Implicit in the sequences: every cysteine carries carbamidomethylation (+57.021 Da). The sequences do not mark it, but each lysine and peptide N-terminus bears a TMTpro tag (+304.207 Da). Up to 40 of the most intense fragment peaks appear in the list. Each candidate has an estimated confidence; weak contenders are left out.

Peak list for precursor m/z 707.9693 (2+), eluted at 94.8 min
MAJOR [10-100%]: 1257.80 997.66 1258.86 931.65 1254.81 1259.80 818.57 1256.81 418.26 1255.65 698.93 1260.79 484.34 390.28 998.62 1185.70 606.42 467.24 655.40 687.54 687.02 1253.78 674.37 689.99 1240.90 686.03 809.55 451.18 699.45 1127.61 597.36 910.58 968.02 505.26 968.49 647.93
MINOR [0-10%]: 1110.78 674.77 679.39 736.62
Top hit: LSTVILPVLR [99%]
PTMs: only the fixed ones
Calculated monoisotopic mass: 1413.9244 Da
Error: -0.2 ppm
Share of listed intensity explained: 42%
Backbone bonds with an ion: 6 of 9
Species: Streptomyces formicae
What each peak is:
  390.28 a1
  418.26 b1
  467.24 y4-17
  484.34 y4
  505.26 b2
  597.36 y5
  606.42 b3
  687.54 b4-18
  698.93 precursor-18^2+
  809.55 y7
  818.57 b5
  910.58 y8
  931.65 b6
  997.66 y9
  998.62 y9 M+1
  1240.90 b9

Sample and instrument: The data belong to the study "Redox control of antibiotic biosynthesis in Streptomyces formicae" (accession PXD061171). Taxonomy: Streptomyces formicae. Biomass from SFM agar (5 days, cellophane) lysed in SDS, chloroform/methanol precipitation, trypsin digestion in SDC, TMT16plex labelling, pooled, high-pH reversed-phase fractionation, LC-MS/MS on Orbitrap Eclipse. Conditions of this sample: material: whole-cell biomass; medium: SFM agar; time: 5 days growth. Proteolysis: trypsin. Acquisition: CID on Orbitrap Eclipse. Fragment tolerance: 0.5 m/z.